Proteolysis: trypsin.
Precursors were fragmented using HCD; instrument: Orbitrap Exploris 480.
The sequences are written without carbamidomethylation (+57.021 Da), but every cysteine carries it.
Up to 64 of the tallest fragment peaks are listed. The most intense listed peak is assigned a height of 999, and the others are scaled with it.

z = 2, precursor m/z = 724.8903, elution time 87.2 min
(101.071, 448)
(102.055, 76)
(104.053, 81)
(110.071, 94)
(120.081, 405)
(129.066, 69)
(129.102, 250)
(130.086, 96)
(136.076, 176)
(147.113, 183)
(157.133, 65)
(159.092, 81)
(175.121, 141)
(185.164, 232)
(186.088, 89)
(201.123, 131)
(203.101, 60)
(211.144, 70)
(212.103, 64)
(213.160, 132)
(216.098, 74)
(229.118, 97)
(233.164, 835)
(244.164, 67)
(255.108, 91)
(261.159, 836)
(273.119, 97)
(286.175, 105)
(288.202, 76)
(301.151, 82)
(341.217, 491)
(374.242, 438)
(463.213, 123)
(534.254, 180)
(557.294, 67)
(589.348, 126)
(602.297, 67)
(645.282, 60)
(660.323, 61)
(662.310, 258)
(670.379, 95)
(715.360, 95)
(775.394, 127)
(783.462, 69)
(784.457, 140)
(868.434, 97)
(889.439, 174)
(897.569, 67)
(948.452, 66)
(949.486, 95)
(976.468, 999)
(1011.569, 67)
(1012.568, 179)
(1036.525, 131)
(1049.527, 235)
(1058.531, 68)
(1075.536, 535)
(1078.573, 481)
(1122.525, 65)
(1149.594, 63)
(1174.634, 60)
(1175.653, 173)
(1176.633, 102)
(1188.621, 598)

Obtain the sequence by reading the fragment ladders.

Precursor: m/z 724.8903; charge: 2+; neutral mass: 1447.766 Da.

y series, C-terminal residue first, counted from water plus a proton (19.018):
y1 147.113: +128.095 = K
y(n) 463.213: +316.100 = a gap, not read here
y(n) 534.254: +71.041 = A
y(n) 662.310: +128.056 = Q
y(n) 775.394: +113.084 = L/I
y(n) 889.439: +114.045 = N
y(n) 976.468: +87.029 = S
y(n) 1075.536: +99.068 = V
Gap from the last y ion to MH+: 373.24 = a gap, not read here

The b ions, taken from the N-terminus, build up from a proton (1.007):
b2 261.159: +260.152 = a gap consistent with F + L/I
b3 374.242: +113.083 = L/I
b(n) 1188.621: +814.379 = a gap, not read here
Remainder from the last b ion to MH+ minus water: 242.14 = a gap consistent with E + L/I, or K + N

Across the two ladders, b 1188.621 to the complement of y 463.213: 202.05 = a gap consistent with D + S
Across the two ladders, b 1188.621 to the complement of y 147.113: 114.05 = a gap consistent with N, or G + G

The steps fix [260.152 Da]LVSNLQA[202.05 Da][114.05 Da]K, where a mass stands for residues that they leave open. Each L may be isoleucine.

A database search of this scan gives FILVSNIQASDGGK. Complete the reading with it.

- FI: calculated 260.152, observed 260.152
- SD: calculated 202.059, observed 202.05
- GG: calculated 114.043, observed 114.05
The peptide's calculated mass is 1447.767 Da.

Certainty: 99%
Ions assigned: 976.468 y10; 261.159 b2; 233.164 a2; 1188.621 b11; 1075.536 y11; 101.071 Imm-Q; 374.242 b3; 120.081 Imm-F; 662.310 y7; 129.102 y1-18; 185.164 internal-LV-28; 147.113 y1; 534.254 y6; 889.439 y9; 213.160 internal-LV; 775.394 y8; 463.213 y5; 130.086 y1-17; 301.151 internal-VSN; 645.282 y7-17